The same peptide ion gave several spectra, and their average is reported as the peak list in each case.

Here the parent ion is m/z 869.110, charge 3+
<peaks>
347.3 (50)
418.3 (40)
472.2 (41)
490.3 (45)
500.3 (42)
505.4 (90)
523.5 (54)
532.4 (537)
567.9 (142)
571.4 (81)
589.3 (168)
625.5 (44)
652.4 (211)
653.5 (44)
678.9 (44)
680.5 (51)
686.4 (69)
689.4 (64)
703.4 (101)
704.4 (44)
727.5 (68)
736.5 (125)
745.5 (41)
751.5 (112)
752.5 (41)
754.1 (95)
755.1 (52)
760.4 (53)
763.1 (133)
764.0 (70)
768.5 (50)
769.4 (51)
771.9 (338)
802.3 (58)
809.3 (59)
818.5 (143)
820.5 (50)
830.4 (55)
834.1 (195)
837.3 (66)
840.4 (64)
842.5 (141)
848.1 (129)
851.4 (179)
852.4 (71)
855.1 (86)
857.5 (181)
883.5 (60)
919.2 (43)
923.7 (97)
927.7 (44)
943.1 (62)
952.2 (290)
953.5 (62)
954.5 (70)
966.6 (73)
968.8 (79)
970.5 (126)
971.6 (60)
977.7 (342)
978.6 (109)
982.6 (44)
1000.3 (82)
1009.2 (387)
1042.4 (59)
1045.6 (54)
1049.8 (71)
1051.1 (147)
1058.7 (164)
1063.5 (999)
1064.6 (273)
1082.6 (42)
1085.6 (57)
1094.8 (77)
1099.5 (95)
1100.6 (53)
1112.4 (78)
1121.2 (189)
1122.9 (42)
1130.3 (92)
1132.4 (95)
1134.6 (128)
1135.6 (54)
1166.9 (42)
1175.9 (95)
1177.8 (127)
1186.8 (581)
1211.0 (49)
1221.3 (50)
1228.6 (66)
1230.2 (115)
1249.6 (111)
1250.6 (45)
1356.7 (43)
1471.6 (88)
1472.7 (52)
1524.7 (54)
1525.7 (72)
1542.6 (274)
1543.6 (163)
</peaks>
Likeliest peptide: ALASFVNGPIEEQDAPSQVFSAISK
Confidence: very high, 99%
Formula: C116H181N29O39
Share of listed intensity explained: 78%
From protein: Elongation factor 3 (tef3, O94489)
Location: 35-59
Stretches of unproven order: A1-L2, S17-Q18
Fragment assignments: y3 +ISK (347.3), y4 +A (418.3), y5 +S (505.4), y6 +F (652.4), y7 +V (751.5), y9 +SQ (966.6), y10 +P (1063.5), y10(2+) (532.4), y11 +A (1134.6), y11(2+) (567.9), y12 +D (1249.6), y12(2+) (625.5), y13(2+) +Q (689.4), y14(2+) +E (754.1), y15(2+) +E (818.5), y17(2+) +PI (923.7), y18(2+) +G (952.2), y19(2+) +N (1009.2), y20(2+) +V (1058.7), y21(2+) +F (1132.4), y22(2+) +S (1175.9), y23(2+) +A (1211.0), b5 (490.3), b6 +V (589.3), b7 +N (703.4), b8 +G (760.4), b9 +P (857.5), b10 +I (970.5), b11 +E (1099.5), b12 +E (1228.6), b13 +Q (1356.7), b13(2+) (678.9), b14 +D (1471.6), b14(2+) (736.5), b15 +A (1542.6), b15(2+) (771.9), b16(2+) +P (820.5), b19(2+) +SQV (977.7), b20(2+) +F (1051.1), b22(2+) +SA (1130.3), b23(2+) +I (1186.8), b24(2+) +S (1230.2), y10-H2O (1045.6), b5-H2O (472.2), b6-H2O (571.4), b7-NH3 (686.4), b9-NH3 (840.4), b10-NH3 (953.5), b11-NH3 (1082.6), b15-H2O (1524.7), b15-H2O(2+) (763.1), b17-H2O(2+) (855.1), b22-H2O(2+) (1121.2), b23-H2O(2+) (1177.8), y6 M+1 (653.5), b7 M+1 (704.4), y7 M+1 (752.5), b10 M+1 (971.6), y10 M+1 (1064.6), b11 M+1 (1100.6), y11 M+1 (1135.6), y12 M+1 (1250.6), b14 M+1 (1472.7), b15 M+1 (1543.6)

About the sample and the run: Source species: Schizosaccharomyces pombe. MS2 fragmentation method: CID. Low-resolution MS/MS; allow 0.5 m/z on fragment masses.